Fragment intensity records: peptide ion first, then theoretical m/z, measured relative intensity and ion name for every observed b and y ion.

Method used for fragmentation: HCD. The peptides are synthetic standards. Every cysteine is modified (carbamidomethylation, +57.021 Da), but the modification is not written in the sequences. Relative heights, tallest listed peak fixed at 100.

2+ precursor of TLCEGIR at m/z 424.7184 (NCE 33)
175.119 13 y1
215.139 9 b2
317.652 6 y5++
345.224 19 y3
374.195 3 y6++
474.267 18 y4
634.298 100 y5
747.382 5 y6

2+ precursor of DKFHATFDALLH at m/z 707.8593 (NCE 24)
156.077 100 y1
244.129 9 b2
269.161 25 y2
382.245 2 y3
391.198 10 b3
453.282 12 y4
512.764 12 y9++
517.241 4 b9++
528.257 18 b4
568.309 4 y5
573.783 9 b10++
586.298 27 y10++
599.294 12 b5
630.325 6 b11++
650.346 20 y11++
700.341 5 b6
715.377 5 y6
816.425 15 y7
847.410 3 b7
887.462 22 y8
962.437 9 b8
1024.521 17 y9
1033.474 6 b9
1146.558 21 b10
1171.589 7 y10
1259.642 53 b11

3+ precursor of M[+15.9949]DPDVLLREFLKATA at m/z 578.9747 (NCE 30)
191.103 21 y2
262.140 5 y3
263.070 80 b2
360.122 2 b3
390.235 12 y4
468.269 4 y8++
475.149 2 b4
503.319 3 y5
524.811 8 y9++
574.218 2 b5
581.353 19 y10++
616.803 1 b10++
630.887 19 y11++
673.345 1 b11++
687.302 1 b6
688.401 17 y12++
736.927 100 y13++
772.911 1 b13++
779.430 1 y7
794.441 9 y14++
935.531 1 y8
1048.615 1 y9
1161.699 1 y10
1232.598 1 b10
1260.767 1 y11
1345.682 1 b11

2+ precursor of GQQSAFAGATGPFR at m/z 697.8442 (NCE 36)
175.119 25 y1
186.087 47 b2
314.146 13 b3
419.240 7 y3
476.262 20 y4
577.309 24 y5
648.346 10 y6
705.368 72 y7
776.405 83 y8
919.427 5 b10
923.473 100 y9
994.510 50 y10
1081.542 64 y11
1209.601 26 y12

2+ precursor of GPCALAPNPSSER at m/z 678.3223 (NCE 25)
155.081 3 b2
175.119 2 y1
315.112 14 b3
386.149 18 b4
499.233 25 b5
570.270 40 b6
575.278 7 y5
601.285 3 y11++
649.812 2 y12++
667.323 2 b7
689.321 1 y6
781.366 3 b8
786.374 100 y7
857.411 61 y8
970.495 32 y9
1041.532 15 y10
1201.563 7 y11

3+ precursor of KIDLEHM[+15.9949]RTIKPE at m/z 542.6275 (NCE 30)
148.060 20 y1
242.186 8 b2
245.113 100 y2
357.213 9 b3
373.208 8 y3
445.742 2 y7++
514.271 13 y8++
570.795 13 b9++
578.793 8 y9++
599.340 5 b5
627.337 28 b10++
635.335 19 y10++
691.385 27 b11++
692.848 77 y11++
736.399 2 b6
749.390 49 y12++
1027.535 2 y8
1140.583 7 b9
1253.667 2 b10

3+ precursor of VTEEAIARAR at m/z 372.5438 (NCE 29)
175.119 10 y1
201.123 6 b2
237.151 1 y4++
246.156 3 y2
293.693 3 y5++
329.211 20 y6++
393.733 28 y7++
402.257 1 y3
458.254 56 y8++
473.294 5 y4
508.778 100 y9++
586.378 3 y5
657.415 4 y6
786.458 3 y7

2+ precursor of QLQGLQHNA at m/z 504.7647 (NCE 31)
204.098 23 y2
242.150 31 b2
341.157 100 y3
639.321 83 y6

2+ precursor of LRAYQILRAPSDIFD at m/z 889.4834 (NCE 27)
270.192 3 b2
281.113 3 y2
341.230 2 b3
507.814 1 b8++
543.333 3 b9++
635.375 1 b11++
692.888 100 b12++
749.430 8 b13++
764.346 3 y7
822.965 27 b14++
858.520 2 b7
920.447 2 y8
1014.621 2 b8
1085.658 1 b9

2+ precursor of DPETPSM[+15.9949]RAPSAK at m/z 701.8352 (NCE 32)
147.113 6 y1
213.087 16 b2
218.150 4 y2
305.182 1 y3
342.130 30 b3
402.235 11 y4
443.177 21 b4
473.272 2 y5
480.750 18 y9++
531.274 24 y10++
549.748 1 b10++
593.264 1 b11++
595.795 5 y11++
629.373 2 y6
644.322 100 y12++
776.408 2 y7
863.440 4 y8
960.493 57 y9
1001.436 2 b9
1061.541 12 y10
1185.521 1 b11
1190.583 4 y11
1256.558 2 b12

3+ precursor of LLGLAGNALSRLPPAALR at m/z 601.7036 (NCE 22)
175.119 1 y1
227.175 20 b2
284.197 8 b3
312.695 4 y6++
369.237 1 y7++
397.281 5 b4
447.288 1 y8++
468.318 4 b5
490.804 1 y9++
527.330 3 y5
533.822 9 b11++
547.346 1 y10++
582.864 1 y11++
590.364 8 b12++
624.383 13 y6
638.890 2 b13++
639.382 1 b7
639.886 2 y12++
668.396 22 y13++
703.915 40 y14++
737.467 1 y7
760.457 6 y15++
788.968 100 y16++
823.504 1 b9
845.510 5 y17++
1066.637 1 b11
1179.721 1 b12

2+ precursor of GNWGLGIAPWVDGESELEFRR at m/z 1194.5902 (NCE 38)
175.119 100 y1
358.151 25 b3
415.172 33 b4
478.288 29 y3
810.394 24 y13++
845.913 16 y14++
936.490 19 y7
1122.554 64 y9
1619.781 16 y13

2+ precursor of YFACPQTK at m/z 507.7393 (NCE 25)
147.113 2 y1
248.160 1 y2
311.139 28 b2
317.155 1 y5++
352.673 1 y6++
376.219 1 y3
382.176 7 b3
426.208 7 y7++
473.272 22 y4
542.207 2 b4
633.302 17 y5
704.340 100 y6
767.318 1 b6
851.408 18 y7
868.366 1 b7

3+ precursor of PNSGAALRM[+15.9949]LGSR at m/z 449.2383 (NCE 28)
175.119 6 y1
212.103 20 b2
299.135 4 b3
319.172 2 y3
384.212 4 b8++
424.742 4 y7++
460.261 7 y8++
495.779 8 y9++
524.290 16 y10++
567.806 76 y11++
624.828 100 y12++
767.416 2 b8